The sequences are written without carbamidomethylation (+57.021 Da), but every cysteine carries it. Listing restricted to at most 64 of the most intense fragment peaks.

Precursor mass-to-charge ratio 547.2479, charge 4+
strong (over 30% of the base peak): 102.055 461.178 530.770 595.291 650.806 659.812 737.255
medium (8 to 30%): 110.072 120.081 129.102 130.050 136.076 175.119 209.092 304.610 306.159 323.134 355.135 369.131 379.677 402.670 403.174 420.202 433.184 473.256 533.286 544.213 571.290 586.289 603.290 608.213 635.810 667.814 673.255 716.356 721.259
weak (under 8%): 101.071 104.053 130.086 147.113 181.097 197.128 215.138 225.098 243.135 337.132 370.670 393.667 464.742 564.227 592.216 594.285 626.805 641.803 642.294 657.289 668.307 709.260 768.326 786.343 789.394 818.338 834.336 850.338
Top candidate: EPDHM[Oxidation]ELEEDRAGQLNMR, probability 99%
Modified residues: oxidation on M5
Formula: C87H140N28O34S2
Mass error: +4.4 ppm
Share of listed intensity explained: 67%
Bond coverage: 9 of 17
Source protein: Proton-coupled zinc antiporter SLC30A1 (SLC30A1, Q9Y6M5)
Position in protein: 229-246
Organism: Homo sapiens
Neutral mass: 2184.962 Da
Ions assigned: {"y11^2": 659.812, "b6-18": 737.255, "y10^2": 595.291, "y11-18^2": 650.806, "b4-18": 461.178, "y9^2": 530.770, "a1": 102.055, "y8^2": 473.256, "y1": 175.119, "b6-18^2": 369.131, "b5-18": 608.213, "y3": 420.202, "y12^2": 716.356, "y3-17": 403.174, "imm. H": 110.072, "y2": 306.159, "y4": 533.286, "y10-18^2": 586.289, "b2-18": 209.092, "b5-18^2": 304.610, "b7-18": 850.338, "int. EL-28": 215.138, "int. EL": 243.135, "b14-18^2": 818.338, "y8-17^2": 464.742, "imm. M": 104.053, "imm. Q": 101.071}

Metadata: The biological material was derived from Homo sapiens. Recorded for this sample: method: Q Exactive, LC-MS/MS. Digested with trypsin. Precursor fragmentation: HCD.